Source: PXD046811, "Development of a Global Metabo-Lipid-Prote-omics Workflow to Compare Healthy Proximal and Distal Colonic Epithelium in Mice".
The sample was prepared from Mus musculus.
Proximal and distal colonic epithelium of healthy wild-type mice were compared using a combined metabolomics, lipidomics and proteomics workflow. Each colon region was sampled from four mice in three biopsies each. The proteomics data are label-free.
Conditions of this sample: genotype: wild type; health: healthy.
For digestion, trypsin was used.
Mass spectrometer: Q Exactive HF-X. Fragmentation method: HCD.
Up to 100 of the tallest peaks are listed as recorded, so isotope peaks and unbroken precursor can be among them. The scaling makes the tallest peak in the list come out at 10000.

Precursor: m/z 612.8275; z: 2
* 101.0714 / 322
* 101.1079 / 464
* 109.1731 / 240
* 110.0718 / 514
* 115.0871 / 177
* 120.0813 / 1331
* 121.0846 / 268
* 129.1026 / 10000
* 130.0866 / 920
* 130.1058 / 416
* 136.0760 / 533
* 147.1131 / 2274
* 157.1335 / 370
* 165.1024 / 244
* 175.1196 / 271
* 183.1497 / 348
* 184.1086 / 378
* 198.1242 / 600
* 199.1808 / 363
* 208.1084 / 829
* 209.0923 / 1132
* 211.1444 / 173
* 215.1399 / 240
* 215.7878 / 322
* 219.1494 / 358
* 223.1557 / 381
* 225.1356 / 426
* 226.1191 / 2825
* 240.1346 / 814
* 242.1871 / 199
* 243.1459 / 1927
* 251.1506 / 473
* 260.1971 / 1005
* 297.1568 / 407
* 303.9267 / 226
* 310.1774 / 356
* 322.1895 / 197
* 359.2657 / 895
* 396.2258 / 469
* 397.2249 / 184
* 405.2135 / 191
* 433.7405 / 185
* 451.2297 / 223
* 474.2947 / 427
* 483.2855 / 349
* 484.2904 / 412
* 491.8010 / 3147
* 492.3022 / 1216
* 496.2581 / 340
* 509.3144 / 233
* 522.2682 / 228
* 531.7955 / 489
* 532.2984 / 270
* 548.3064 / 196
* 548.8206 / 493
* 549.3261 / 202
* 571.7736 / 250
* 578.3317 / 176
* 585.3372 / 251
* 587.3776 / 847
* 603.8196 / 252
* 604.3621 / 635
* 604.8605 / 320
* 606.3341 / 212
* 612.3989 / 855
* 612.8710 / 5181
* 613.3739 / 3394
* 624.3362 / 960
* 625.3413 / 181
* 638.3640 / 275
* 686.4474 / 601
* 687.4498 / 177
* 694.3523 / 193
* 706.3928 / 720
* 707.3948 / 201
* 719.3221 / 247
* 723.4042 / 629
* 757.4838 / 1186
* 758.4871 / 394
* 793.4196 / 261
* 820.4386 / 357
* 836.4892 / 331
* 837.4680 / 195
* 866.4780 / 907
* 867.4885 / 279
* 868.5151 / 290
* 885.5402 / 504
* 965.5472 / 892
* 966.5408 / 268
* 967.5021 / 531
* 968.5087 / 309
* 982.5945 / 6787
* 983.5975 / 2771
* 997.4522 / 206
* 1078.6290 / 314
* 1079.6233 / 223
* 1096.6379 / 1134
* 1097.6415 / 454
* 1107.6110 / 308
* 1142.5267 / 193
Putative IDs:
#1 EKFNPLWYK | 90%
Modifications: none; Molecular formula: C61H85N13O14; Precursor error: +5.3 ppm; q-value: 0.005; Source protein: Ectonucleotide pyrophosphatase/phosphodiesterase family member 1 (Enpp1, P06802); Location: 276-284; Observed mass: 1223.640 Da
Fragment annotation: 147.1131 y1, 310.1774 y2, 496.2581 y3, 706.3928 y5, 820.4386 y6, 967.5021 y7, 548.3064 y8 2+, 405.2135 b3, 129.1026 y1-H2O, 130.0866 y1-NH3, 240.1346 b2-H2O, 603.8196 precursor-H2O 2+, 101.1079 imm(K), 120.0813 imm(F), 136.0760 imm(Y), 121.0846 imm(F) M+1, 130.1058 y1-H2O M+1, 707.3948 y5 M+1, 968.5087 y7 M+1